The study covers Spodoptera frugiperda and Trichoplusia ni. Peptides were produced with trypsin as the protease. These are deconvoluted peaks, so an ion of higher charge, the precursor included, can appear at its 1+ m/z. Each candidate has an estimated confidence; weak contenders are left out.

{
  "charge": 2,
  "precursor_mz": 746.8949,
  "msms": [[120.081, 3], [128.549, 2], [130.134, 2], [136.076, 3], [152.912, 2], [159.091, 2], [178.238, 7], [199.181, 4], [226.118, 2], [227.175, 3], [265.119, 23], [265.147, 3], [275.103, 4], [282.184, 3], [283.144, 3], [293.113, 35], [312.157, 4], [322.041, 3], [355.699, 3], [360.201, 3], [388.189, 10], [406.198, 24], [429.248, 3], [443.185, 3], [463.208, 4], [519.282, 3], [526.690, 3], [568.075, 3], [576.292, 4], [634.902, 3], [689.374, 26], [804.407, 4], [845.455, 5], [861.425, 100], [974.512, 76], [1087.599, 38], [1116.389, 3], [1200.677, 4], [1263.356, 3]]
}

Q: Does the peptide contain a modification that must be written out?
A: Yes, it has carbamidomethylation on C10.

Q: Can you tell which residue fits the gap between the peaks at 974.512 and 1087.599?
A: The interval measures 113.087 and matches leucine or isoleucine (L/I), residue mass 113.084.

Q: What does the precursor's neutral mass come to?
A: 1491.775 Da, obtained as 2 × (m/z − 1.00728).

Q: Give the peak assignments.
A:
  463.208 y4
  576.292 y5
  861.425 y8
  974.512 y9
  1087.599 y10
  1200.677 y11
  293.113 b2
  406.198 b3
  519.282 b4
  804.407 b7
  275.103 b2-H2O
  388.189 b3-H2O
  265.119 a2
  199.181 internal LL-CO
  227.175 internal LL
  136.076 imm Y

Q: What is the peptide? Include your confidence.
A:
  EYLLIGDLIC(cam)GAR 0.99

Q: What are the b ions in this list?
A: b2, b3, b4 and b7.